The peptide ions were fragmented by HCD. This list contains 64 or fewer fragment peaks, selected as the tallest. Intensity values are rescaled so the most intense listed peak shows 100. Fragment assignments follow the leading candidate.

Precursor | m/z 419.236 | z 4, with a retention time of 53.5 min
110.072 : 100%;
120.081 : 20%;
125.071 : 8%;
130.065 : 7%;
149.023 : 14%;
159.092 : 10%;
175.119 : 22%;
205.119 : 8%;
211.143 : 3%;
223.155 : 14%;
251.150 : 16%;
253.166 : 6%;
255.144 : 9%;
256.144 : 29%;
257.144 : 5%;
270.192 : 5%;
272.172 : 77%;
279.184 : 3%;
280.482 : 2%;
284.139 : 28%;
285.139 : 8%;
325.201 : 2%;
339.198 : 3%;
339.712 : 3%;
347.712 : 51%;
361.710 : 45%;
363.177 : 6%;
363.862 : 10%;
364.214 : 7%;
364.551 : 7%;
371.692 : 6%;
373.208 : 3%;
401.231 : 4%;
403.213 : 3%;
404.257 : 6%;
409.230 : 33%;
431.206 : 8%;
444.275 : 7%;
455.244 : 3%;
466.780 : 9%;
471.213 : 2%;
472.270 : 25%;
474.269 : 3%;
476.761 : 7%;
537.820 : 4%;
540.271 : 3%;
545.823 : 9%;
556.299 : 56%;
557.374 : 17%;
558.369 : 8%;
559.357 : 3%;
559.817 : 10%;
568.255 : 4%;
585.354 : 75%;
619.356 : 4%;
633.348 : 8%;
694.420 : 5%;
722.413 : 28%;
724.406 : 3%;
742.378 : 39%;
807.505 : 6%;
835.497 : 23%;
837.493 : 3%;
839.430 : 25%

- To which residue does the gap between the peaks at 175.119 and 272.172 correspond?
  With a residue mass of 97.053, proline (P) matches the gap of 97.053.

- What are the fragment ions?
  175.119: y1
272.172: y2
409.230: y3
205.119: y3²⁺
556.299: y4
742.378: y5
371.692: y5²⁺
839.430: y6
280.482: y6³⁺
476.761: y7²⁺
363.862: y8³⁺
559.817: b9²⁺
633.348: b10²⁺
255.144: y2-NH3
363.177: y5-NH3²⁺
211.143: int(LP)
223.155: int(LH-CO)
251.150: int(LH)
256.144: int(PW-CO)
284.139: int(PW)
431.206: int(PWF)
471.213: int(WFH)
110.072: H immonium
120.081: F immonium
159.092: W immonium

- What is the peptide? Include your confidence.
    [Acetyl]-VKMALHLPWFHPR (high)

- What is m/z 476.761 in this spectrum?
  The annotation at m/z 476.761 is y7²⁺, which stands for the last 7 residues (LPWFHPR), charge 2+.

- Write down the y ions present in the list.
  y1, y2, y3, y4, y5, y6, y7 and y8.

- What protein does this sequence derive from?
  CUB domain-containing protein 1 (CDCP1, Q9H5V8), residues 192 to 204.